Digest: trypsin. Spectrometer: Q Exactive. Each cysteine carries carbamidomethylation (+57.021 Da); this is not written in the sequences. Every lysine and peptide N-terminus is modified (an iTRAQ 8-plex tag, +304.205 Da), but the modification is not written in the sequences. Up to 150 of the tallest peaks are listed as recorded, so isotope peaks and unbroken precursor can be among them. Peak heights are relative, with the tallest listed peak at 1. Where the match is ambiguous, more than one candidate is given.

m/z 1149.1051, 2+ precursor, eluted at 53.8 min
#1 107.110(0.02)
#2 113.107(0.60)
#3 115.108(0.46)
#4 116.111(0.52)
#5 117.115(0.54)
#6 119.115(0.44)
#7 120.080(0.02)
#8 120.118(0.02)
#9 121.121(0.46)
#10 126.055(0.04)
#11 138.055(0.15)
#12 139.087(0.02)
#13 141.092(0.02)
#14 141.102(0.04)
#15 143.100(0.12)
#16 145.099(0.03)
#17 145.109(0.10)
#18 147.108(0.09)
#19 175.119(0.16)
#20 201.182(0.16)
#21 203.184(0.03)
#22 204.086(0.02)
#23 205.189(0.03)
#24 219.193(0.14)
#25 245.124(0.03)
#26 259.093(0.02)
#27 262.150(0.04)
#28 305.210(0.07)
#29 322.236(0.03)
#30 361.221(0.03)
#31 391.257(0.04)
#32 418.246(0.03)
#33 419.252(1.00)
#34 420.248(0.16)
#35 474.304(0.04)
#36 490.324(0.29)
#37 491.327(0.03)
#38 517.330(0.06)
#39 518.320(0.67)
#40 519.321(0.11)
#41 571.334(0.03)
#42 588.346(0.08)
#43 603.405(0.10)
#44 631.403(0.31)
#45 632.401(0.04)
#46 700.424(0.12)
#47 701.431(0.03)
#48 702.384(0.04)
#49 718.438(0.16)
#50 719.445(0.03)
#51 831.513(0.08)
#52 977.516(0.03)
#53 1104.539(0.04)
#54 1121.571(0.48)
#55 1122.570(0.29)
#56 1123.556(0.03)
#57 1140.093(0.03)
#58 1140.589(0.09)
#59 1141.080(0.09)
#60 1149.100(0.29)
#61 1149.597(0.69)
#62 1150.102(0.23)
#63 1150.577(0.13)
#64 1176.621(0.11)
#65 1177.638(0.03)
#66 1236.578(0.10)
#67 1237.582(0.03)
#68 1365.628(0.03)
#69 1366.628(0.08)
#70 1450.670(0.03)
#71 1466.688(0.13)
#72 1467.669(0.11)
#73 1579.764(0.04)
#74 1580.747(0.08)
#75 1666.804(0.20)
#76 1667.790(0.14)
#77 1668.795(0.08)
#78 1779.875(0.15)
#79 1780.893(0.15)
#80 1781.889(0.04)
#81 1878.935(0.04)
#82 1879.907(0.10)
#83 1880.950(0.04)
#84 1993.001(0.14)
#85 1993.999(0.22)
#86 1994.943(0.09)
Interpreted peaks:
175.12: y1 +R
262.15: y2 +S
361.22: y3 +V
474.30: y4 +L
588.35: y5 +N
702.38: y6 +N
977.52: y8 +QF
1121.57: y10 +GS
1236.58: y11 +D
1365.63: y12 +E
1466.69: y13 +T
1579.76: y14 +L
1666.80: y15 +S
1779.88: y16 +L
1878.94: y17 +V
419.25: b1 +N
518.32: b2 +V
631.40: b3 +L
718.44: b4 +S
831.51: b5 +L
1176.62: b8 +TED
245.12: y2-NH3
1104.54: y10-NH3
700.42: b4-H2O
391.26: a1
490.32: a2
603.41: a3
1140.09: prec-H2O++
1140.59: prec-NH3++
1149.10: prec++
305.21: tag ion
113.11: reporter
115.11: reporter
116.11: reporter
117.12: reporter
119.12: reporter
120.12: reporter
121.12: reporter
491.33: a2 iso1
519.32: b2 iso1
632.40: b3 iso1
701.43: b4-H2O iso1
719.45: b4 iso1
1122.57: y10 iso1
1149.60: prec++ iso1
1150.10: prec++ iso2
1237.58: y11 iso1
1780.89: y16 iso1
1781.89: y16 iso2
Potential peptides:
- NVLSLTEDGSQFNNLVSR, probability 0.99
Mods: only the fixed ones
Elemental formula: C91[13C]7H161N28[15N]O34
Theoretical neutral mass: 2296.1966 Da
Precursor error: -0.4 ppm
Bonds covered: 15 of 17
Organism: Ctenopharyngodon idella
Precursor neutral mass: 2296.196 Da
Stretches of unproven order: G9-S10, Q11-F12